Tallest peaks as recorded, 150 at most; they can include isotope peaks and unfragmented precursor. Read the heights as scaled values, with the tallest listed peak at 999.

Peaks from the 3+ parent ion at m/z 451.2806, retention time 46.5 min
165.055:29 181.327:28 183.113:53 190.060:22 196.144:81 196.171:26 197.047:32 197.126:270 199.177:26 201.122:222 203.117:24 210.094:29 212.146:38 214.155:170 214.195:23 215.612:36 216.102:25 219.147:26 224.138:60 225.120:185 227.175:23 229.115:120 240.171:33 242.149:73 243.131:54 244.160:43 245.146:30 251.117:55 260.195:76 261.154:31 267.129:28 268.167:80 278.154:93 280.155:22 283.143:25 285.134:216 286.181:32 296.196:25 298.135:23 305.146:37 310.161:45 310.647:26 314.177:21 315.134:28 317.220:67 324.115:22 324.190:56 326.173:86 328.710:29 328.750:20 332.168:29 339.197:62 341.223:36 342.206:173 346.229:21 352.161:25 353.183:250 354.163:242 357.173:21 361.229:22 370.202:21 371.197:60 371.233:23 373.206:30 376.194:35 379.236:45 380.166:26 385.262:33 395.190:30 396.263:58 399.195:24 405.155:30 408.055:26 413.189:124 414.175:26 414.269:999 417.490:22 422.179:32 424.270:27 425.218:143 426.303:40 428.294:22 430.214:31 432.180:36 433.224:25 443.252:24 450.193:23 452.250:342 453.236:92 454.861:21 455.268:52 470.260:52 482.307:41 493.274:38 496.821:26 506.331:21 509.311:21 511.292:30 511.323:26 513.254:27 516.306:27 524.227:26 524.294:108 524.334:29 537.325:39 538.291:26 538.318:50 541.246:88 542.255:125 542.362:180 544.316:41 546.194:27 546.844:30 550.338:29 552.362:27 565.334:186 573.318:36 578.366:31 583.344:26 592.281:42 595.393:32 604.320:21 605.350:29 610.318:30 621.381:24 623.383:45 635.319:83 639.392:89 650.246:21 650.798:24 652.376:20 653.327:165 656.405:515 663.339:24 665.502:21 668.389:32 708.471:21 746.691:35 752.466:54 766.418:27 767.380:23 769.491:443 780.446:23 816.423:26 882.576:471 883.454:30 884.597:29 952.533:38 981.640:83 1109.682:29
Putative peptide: QLEVILNKPGLK
Conf.: almost certain, 99%
Chemical formula: C62H110N16O17
Calculated mass: 1350.8235 Da
Precursor mass error: -2.6 ppm
Explained intensity: 48%
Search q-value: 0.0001
Protein: Aldo-keto reductase family 1 member D1 (Akr1d1, P31210)
Residues: 174-185
Residues whose order the peaks leave open: Q1-L2, L11-K12
Annotated peaks:
m/z 260.195: y2
m/z 317.220: y3
m/z 414.269: y4
m/z 542.362: y5
m/z 656.405: y6
m/z 328.710: y6^2+
m/z 769.491: y7
m/z 882.576: y8
m/z 981.640: y9
m/z 242.149: b2
m/z 371.197: b3
m/z 470.260: b4
m/z 583.344: b5
m/z 752.466: y7-NH3
m/z 546.844: y10-H2O^2+
m/z 224.138: b2-H2O
m/z 225.120: b2-NH3
m/z 353.183: b3-H2O
m/z 354.163: b3-NH3
m/z 453.236: b4-NH3
m/z 565.334: b5-H2O
m/z 509.311: b9-H2O^2+
m/z 538.318: b10-NH3^2+
m/z 214.155: a2
m/z 201.122: int EV-CO
m/z 227.175: int IL
m/z 229.115: int EV
m/z 243.131: int LE
m/z 268.167: int PGL

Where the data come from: The specimen is from Rattus norvegicus. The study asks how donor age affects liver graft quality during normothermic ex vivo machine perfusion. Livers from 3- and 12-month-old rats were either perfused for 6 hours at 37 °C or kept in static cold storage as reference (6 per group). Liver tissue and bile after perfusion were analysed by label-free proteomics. Sample conditions: strain: Sprague-Dawley; material: liver tissue. Proteins were subjected to digestion with trypsin. Instrument | impact II.